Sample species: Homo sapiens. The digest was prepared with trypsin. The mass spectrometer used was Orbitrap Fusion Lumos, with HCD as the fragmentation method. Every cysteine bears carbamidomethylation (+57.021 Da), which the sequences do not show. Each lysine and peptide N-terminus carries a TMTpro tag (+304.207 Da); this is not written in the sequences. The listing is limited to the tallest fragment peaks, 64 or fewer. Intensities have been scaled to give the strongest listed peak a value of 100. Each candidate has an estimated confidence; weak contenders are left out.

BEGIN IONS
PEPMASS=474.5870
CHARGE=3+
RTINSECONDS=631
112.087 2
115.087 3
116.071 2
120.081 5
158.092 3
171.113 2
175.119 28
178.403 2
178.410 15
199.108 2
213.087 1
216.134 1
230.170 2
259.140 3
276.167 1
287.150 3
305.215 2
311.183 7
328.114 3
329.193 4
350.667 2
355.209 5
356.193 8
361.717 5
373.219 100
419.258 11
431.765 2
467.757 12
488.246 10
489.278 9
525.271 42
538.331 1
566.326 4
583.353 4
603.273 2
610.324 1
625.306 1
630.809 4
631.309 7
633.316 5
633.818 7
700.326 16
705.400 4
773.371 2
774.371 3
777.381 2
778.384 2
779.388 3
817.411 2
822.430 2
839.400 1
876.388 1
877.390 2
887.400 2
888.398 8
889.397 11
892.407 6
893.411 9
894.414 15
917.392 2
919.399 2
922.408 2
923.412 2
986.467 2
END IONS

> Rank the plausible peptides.
NFRPDDPTR
Estimated confidence: near certain, 99%
Other candidates: none

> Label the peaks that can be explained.
m/z 175.119: y1 +R
m/z 276.167: y2 +T
m/z 373.219: y3 +P
m/z 488.246: y4 +D
m/z 603.273: y5 +D
m/z 700.326: y6 +P
m/z 350.667: y6++
m/z 419.258: b1 +N
m/z 566.326: b2 +F
m/z 361.717: b3++ +R
m/z 467.757: b5++ +PD
m/z 525.271: b6++ +D
m/z 158.092: y1-NH3
m/z 259.140: y2-NH3
m/z 355.209: y3-H2O
m/z 356.193: y3-NH3
m/z 839.400: y7-NH3
m/z 986.467: y8-NH3
m/z 705.400: b3-NH3
m/z 538.331: a2
m/z 171.113: int PT-CO
m/z 199.108: int PT
m/z 213.087: int PD
m/z 328.114: int PDD
m/z 112.087: imm R-NH3
m/z 120.081: imm F
m/z 305.215: whole tag